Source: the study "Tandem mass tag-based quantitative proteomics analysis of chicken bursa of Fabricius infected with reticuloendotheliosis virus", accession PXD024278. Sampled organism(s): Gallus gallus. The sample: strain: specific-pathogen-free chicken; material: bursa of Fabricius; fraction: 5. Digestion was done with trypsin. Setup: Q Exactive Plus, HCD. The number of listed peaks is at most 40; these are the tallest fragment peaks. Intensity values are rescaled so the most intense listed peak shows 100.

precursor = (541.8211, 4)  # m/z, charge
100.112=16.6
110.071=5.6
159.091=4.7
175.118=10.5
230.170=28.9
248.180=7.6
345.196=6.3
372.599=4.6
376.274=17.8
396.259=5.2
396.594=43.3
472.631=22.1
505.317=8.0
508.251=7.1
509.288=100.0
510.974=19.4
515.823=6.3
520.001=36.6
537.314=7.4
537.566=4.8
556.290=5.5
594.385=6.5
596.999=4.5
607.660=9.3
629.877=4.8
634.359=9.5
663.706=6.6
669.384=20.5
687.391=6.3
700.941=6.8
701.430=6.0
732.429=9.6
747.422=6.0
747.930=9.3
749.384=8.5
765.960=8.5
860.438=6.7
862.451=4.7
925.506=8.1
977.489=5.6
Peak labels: 230.170 [tag ion]; 376.274 [y1]; 396.594 [b4^3]; 472.631 [b6^3]; 505.317 [y2]; 510.974 [b7^3]; 537.314 [precursor-H2O^4]; 537.566 [precursor-NH3^4]; 594.385 [b4^2]; 596.999 [b9^3]; 634.359 [y3]; 749.384 [y4]; 765.960 [b7^2]; 977.489 [y6]
Proposed sequence: (tmt)-K(tmt)K(tmt)QDLDDEEK(tmt) [0.98]
Modified residues: a TMT 6/10/11-plex tag on the N-terminus, a TMT 6/10/11-plex tag on K1, a TMT 6/10/11-plex tag on K2 and a TMT 6/10/11-plex tag on K10
Share of listed intensity explained: 38%
Bond coverage: 5 of 9
Source protein: DNA/RNA-binding protein KIN17 (KIN, A0A8V0XK22)
Position in protein: 159-168
Organism: Gallus gallus
Neutral mass: 2163.255 Da